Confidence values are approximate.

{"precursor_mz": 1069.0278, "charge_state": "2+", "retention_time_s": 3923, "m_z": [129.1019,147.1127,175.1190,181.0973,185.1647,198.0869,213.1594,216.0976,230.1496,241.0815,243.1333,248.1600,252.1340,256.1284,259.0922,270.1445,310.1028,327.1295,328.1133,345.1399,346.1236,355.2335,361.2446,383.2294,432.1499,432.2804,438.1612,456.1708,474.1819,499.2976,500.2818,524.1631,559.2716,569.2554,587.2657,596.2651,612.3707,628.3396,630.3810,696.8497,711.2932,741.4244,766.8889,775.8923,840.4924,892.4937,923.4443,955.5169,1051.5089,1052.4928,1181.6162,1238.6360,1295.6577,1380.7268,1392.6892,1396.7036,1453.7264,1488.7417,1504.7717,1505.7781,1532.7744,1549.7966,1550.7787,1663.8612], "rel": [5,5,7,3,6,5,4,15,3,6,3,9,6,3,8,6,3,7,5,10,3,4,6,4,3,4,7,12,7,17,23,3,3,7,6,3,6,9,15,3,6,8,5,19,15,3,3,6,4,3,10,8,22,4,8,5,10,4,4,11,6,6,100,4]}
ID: EESQLPGTGGPEDVLQ[Deamidated]PVQR 55%; alternatively EESQLPGTGGPEDVLQPVQ[Deamidated]R 45%
The doubt is over which residue is modified.
Organism: Homo sapiens
Precursor neutral mass: 2136.041 Da
Marked peaks (first sequence): 1550.7787: y15; 1295.6577: y12; 775.8923: y15^2; 499.2976: y4; 840.4924: y7; 216.0976: int SQ; 456.1708: b4-H2O; 345.1399: int ESQ; 1181.6162: y10; 1453.7264: y14; 628.3396: y5; 1238.6360: y11; 741.4244: y6; 259.0922: b2; 327.1295: int ESQ-H2O; 474.1819: b4; 569.2554: b5-H2O; 175.1190: y1; 241.0815: b2-H2O; 955.5169: y8; 185.1647: int VL-CO; 1532.7744: y15-H2O; 587.2657: b5; 1396.7036: y13; 328.1133: b3-H2O; 198.0869: int SQ-H2O; 766.8889: y15-H2O^2; 213.1594: int VL; 1663.8612: y16; 243.1333: int LQ[Deamidated]; 559.2716: a5; 256.1284: int PGT; 346.1236: b3

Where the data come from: Source species: Homo sapiens. The digestion used trypsin. Peptide fragmentation: HCD.